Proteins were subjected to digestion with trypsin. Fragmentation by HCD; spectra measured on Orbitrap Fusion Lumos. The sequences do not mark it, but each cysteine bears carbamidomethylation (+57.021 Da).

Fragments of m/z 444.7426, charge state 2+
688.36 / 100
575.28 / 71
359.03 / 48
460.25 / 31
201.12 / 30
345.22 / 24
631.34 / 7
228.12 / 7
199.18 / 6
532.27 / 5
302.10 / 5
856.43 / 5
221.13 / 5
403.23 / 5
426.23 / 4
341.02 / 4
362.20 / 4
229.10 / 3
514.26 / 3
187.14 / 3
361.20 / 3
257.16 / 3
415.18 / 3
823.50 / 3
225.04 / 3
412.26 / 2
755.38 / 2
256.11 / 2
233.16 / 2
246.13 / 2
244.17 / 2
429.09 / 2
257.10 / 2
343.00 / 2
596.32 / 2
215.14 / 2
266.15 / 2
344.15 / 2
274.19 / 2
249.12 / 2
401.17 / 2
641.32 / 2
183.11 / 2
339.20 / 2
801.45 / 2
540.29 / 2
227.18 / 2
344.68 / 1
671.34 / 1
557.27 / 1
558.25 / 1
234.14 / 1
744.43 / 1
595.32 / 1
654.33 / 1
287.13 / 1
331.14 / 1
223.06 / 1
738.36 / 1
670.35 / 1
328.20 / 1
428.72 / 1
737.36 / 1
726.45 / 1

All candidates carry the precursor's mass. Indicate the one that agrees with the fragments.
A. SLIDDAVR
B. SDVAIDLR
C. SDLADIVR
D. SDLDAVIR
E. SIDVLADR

Option A.

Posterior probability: 0.99
Fragment matches: {"b_2-18": 183.11, "internal-LI-28": 199.18, "b_2": 201.12, "internal-LI": 227.18, "y_2-17": 257.16, "y_2": 274.19, "internal-DDA": 302.10, "y_3-17": 328.20, "internal-IDD": 344.15, "y_6^2+": 344.68, "y_3": 345.22, "internal-DDAV": 401.17, "internal-IDDA": 415.18, "y_4": 460.25, "y_5-18": 557.27, "y_5-17": 558.25, "y_5": 575.28, "y_6-18": 670.35, "y_6-17": 671.34, "y_6": 688.36, "y_7": 801.45}